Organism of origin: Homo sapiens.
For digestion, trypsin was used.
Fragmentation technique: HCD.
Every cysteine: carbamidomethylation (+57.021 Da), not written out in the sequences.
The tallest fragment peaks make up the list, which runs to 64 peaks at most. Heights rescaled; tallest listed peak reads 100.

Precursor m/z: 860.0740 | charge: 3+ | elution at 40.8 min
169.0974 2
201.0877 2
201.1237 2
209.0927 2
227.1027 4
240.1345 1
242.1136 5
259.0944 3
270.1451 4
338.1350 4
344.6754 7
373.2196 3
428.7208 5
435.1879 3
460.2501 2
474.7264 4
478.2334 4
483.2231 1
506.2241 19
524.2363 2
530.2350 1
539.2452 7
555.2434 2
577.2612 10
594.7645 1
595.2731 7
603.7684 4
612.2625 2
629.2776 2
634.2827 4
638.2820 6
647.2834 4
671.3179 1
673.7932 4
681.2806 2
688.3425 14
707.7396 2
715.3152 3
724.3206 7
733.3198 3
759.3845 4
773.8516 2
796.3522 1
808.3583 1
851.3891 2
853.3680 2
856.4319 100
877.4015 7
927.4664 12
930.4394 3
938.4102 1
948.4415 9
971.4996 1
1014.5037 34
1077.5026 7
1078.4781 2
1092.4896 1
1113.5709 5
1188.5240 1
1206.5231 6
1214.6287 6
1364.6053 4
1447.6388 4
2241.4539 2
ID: EPEPAAGPQAEESATVSAPAPMSPTR
Probability correct: 0.99
Mods: none | Monoisotopic mass: 2577.2017 Da | Error: -0.6 ppm | Share of listed intensity explained: 78% | Bonds covered: 16 of 25 | Organism: Homo sapiens | Precursor neutral mass: 2577.200 Da | Residues the ladder does not order: E1-P2, E3-A5, G7-Q9, S13-A14, P21-M22, P24-R26
Labelled peaks:
169.0974	PA internal
201.0877	AE internal
201.1237	TV internal
209.0927	b2-H2O
227.1027	b2
240.1345	PAA internal
259.0944	EE internal
338.1350	b3-H2O
344.6754	y6^2
373.2196	y3
428.7208	y8^2
435.1879	b4-H2O
460.2501	y4
506.2241	b5-H2O
524.2363	b5
555.2434	PQAEE internal
577.2612	b6-H2O
595.2731	b6
634.2827	b7-H2O
671.3179	y6-NH3
688.3425	y6
759.3845	y7
856.4319	y8
877.4015	b9
927.4664	y9
930.4394	b10-H2O
948.4415	b10
1014.5037	y10
1077.5026	b11
1113.5709	y11
1188.5240	b12-H2O
1206.5231	b12
1214.6287	y12
1364.6053	b14
1447.6388	b15-H2O